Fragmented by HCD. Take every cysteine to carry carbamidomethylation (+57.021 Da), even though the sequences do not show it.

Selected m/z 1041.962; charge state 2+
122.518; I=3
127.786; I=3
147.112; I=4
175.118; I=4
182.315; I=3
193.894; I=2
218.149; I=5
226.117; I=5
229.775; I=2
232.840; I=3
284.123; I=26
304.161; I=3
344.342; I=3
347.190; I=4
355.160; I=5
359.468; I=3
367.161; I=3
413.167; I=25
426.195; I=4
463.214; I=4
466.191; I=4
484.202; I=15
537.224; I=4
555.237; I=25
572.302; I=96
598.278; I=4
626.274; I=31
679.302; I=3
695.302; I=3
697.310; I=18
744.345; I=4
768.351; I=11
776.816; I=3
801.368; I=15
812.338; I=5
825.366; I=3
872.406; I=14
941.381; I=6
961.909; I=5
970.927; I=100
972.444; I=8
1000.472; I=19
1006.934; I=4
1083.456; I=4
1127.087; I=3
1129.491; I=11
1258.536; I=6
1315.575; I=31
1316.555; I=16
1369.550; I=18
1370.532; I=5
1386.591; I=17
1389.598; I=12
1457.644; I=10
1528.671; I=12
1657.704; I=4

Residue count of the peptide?
Length: 23 residues.

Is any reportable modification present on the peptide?
No, there is none to report.

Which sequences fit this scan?
1) AAPGEEAAAGEEGAAGGDPQEAK - very strong

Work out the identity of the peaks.
y21++	970.927
y5+	572.302
b7+	626.274
y14+	1315.575
int(PGE)	284.123
b6+	555.237
int(PGEE)	413.167
y11+	1000.472
b8+	697.310
y15-NH3+	1369.550
y15+	1386.591
y8+	801.368
int(PGEEA)	484.202
y9+	872.406
y17+	1528.671
y12+	1129.491
b9+	768.351
y16+	1457.644
y13+	1258.536
y2+	218.149
y21-H2O++	961.909
int(PQE)	355.160
int(PQ)	226.117
b5+	426.195
b6-H2O+	537.224
y1+	147.112
y7+	744.345
a7+	598.278
b12+	1083.456
y3+	347.190
y18+	1657.704
b10+	825.366
b8-H2O+	679.302

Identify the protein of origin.
Myristoylated alanine-rich C-kinase substrate (MARCKS, P29966), residues 216 to 238.

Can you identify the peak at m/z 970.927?
m/z: 970.927 | Ion: y21++ | Description: the last 21 residues (PGEEAAAGEEGAAGGDPQEAK), charge 2+

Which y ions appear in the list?
y1, y2, y3, y5, y7, y8, y9, y11, y12, y13, y14, y15, y16, y17, y18 and y21.